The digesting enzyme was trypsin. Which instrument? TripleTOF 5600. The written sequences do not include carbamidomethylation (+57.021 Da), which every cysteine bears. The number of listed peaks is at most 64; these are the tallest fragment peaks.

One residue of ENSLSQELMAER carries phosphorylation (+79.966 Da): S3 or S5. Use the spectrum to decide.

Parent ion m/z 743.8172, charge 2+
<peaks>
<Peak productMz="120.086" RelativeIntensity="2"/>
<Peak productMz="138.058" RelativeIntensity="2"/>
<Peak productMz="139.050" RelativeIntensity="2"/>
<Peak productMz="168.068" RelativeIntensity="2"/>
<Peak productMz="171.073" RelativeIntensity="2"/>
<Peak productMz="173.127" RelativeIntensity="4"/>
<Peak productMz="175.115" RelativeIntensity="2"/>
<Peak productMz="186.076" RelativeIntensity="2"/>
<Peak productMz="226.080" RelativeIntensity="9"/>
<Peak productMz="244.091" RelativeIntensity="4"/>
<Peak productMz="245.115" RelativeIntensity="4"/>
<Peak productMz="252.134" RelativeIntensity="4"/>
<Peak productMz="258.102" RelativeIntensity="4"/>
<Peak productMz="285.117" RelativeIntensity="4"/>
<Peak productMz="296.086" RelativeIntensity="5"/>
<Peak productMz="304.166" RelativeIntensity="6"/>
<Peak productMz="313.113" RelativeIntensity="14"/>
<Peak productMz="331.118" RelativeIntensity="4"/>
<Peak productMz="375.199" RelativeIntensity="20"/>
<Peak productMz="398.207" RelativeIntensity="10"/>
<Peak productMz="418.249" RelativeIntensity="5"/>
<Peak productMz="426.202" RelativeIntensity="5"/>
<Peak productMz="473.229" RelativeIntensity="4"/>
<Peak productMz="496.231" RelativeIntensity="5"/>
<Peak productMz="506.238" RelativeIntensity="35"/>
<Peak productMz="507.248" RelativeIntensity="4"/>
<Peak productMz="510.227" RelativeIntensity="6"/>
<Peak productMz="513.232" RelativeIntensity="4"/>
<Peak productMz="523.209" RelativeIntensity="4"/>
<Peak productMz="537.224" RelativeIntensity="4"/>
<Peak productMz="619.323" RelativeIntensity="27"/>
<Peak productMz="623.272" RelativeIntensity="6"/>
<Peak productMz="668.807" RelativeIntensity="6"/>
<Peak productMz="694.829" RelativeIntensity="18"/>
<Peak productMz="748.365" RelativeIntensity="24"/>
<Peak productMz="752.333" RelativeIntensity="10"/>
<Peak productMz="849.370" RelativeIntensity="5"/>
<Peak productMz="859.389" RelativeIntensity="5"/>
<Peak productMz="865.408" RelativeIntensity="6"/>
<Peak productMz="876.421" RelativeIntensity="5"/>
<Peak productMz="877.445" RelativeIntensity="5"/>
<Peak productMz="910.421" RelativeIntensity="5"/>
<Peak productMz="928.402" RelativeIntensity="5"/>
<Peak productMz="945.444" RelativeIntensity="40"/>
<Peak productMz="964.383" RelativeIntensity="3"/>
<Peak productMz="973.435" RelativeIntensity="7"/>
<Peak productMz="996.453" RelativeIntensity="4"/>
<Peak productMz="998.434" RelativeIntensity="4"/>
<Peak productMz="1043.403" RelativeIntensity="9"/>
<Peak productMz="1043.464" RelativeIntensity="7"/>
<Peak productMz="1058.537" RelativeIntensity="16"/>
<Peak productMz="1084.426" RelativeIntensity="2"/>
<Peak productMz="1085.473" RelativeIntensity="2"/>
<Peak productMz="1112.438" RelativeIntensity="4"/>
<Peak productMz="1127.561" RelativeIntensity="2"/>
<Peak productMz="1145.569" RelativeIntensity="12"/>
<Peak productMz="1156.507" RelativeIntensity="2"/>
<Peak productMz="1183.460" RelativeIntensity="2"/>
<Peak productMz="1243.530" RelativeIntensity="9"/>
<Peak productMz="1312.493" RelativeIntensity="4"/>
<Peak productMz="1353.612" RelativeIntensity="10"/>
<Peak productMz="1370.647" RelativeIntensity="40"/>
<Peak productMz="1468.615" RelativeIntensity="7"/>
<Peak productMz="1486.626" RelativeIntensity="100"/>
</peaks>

On the basis of y8 at 1043.403 and y9 at 1156.507, the site that fits is S5, not S3. Result: site S5, ENSLS[+79.9663]QELMAER.

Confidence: very strong
Peaks accounted for: p 1486.626, y8-H3PO4 945.444, y4 506.238, y5 619.323, y6 748.365, y3 375.199, p-H3PO4²⁺ 694.829, y9-H3PO4 1058.537, b3-H2O 313.113, y10-H3PO4 1145.569, y8 1043.403, b2-H2O 226.080, y10 1243.530, y2 304.166, y7 876.421, y7-NH3 859.389, b4-H2O 426.202, b2 244.091, y8-H3PO4²⁺ 473.229, b5-H3PO4 513.232, b9 1112.438, b11 1312.493, b8-NH3 964.383, b10-H3PO4 1085.473, y9 1156.507, b10 1183.460